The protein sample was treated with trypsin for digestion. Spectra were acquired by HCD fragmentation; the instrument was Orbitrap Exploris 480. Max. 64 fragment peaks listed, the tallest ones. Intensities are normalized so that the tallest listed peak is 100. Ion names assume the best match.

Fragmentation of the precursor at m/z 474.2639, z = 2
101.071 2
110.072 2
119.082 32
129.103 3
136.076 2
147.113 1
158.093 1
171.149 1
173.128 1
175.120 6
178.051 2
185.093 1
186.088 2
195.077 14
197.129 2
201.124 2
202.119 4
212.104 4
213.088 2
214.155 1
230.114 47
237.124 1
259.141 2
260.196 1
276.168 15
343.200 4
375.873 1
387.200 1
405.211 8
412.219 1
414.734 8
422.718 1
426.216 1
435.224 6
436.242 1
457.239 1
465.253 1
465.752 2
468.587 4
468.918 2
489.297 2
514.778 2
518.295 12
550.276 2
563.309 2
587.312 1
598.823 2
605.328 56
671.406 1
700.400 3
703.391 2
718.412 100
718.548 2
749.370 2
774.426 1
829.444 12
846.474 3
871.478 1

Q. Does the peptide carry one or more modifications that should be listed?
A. No modifications to list.

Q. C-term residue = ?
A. The residue is arginine (R).

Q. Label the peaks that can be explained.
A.
| m/z | ion |
|---|---|
| 101.07 | Q immonium |
| 158.09 | y1-NH3 |
| 173.13 | int. LS-CO |
| 175.12 | y1 |
| 201.12 | int. LS |
| 202.12 | a2 |
| 212.10 | b2-H2O |
| 213.09 | b2-NH3 |
| 230.11 | b2 |
| 259.14 | y2-NH3 |
| 276.17 | y2 |
| 343.20 | b3 |
| 387.20 | y3-H2O |
| 405.21 | y3 |
| 412.22 | b4-H2O |
| 414.73 | y7-H2O 2+ |
| 465.25 | parent-H2O 2+ |
| 465.75 | parent-NH3 2+ |
| 518.30 | y4 |
| 587.31 | y5-H2O |
| 605.33 | y5 |
| 700.40 | y6-H2O |
| 718.41 | y6 |
| 829.44 | y7-NH3 |
| 846.47 | y7 |

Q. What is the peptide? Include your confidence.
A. TQLSLETR
How sure: 99%
Probably mixed in: NAHNLPADVWKR [z=3] - b2 186.09, y3 489.30, b5 550.28, y5 703.39, y6 774.43, y7 871.48